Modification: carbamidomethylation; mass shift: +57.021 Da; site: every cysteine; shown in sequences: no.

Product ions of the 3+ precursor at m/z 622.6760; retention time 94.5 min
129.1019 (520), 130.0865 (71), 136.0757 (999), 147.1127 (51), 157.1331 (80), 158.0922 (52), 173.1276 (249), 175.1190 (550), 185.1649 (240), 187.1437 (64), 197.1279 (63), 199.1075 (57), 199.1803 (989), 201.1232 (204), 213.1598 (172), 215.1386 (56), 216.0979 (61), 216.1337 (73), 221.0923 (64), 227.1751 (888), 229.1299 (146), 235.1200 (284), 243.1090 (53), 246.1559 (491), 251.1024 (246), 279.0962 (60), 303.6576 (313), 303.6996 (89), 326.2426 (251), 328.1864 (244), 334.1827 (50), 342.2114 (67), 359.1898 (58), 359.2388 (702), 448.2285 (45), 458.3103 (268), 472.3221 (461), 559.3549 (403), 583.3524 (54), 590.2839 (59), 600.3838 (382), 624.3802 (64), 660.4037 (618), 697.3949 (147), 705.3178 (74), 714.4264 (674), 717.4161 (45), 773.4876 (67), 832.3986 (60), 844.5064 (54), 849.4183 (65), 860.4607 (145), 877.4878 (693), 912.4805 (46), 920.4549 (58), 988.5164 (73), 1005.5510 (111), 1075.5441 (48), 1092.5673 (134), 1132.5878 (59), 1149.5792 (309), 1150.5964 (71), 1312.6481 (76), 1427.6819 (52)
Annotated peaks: 136.0757: Y immonium, 158.0922: y(1)-NH3, 175.1190: y(1), 185.1649: IV-CO internal, 199.1803: a(2), 213.1598: IV internal, 216.0979: SQ internal, 221.0923: YG internal, 227.1751: b(2), 229.1299: y(2)-NH3, 243.1090: NQ internal, 246.1559: y(2), 251.1024: DY-CO internal, 279.0962: DY internal, 326.2426: b(3), 328.1864: VLD internal, 342.2114: y(3)-NH3, 359.2388: y(3), 472.3221: y(4), 583.3524: y(5)-NH3, 600.3838: y(5), 697.3949: y(6)-NH3, 714.4264: y(6), 717.4161: b(6), 860.4607: y(7)-NH3, 877.4878: y(7), 988.5164: y(8)-NH3, 1005.5510: y(8), 1075.5441: y(9)-NH3, 1092.5673: y(9), 1132.5878: y(10)-NH3, 1149.5792: y(10), 1312.6481: y(11), 1427.6819: y(12)
Peptide: IIVLDYGSQYNQLIAR - near certain, 99%
Mods: none
Molecular formula: C85H136N22O25
Precursor mass error: +0.8 ppm
Explained intensity: 70%
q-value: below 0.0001
Protein match: GMP synthase [glutamine-hydrolyzing] (guaA, Q8DU81)
Protein positions: 10-25
Taxon: Streptococcus mutans
Neutral mass: 1865.006 Da
Another precursor seems to contribute: SKPHVNIGTIGHVDHGKTTLTAAITTVLAR (5+), giving 216.1337: b(2), 458.3103: y(4), 559.3549: y(5), 660.4037: y(6), 773.4876: y(7)

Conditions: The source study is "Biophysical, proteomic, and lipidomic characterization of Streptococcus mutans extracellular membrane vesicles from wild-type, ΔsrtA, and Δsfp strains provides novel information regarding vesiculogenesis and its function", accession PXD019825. Material from Streptococcus mutans serotype C was analysed. Sample details: material: cytoplasmic membrane; medium: Terleckyj defined medium; genotype: wild type. Proteolytic enzyme: trypsin. MS instrument: Q Exactive HF.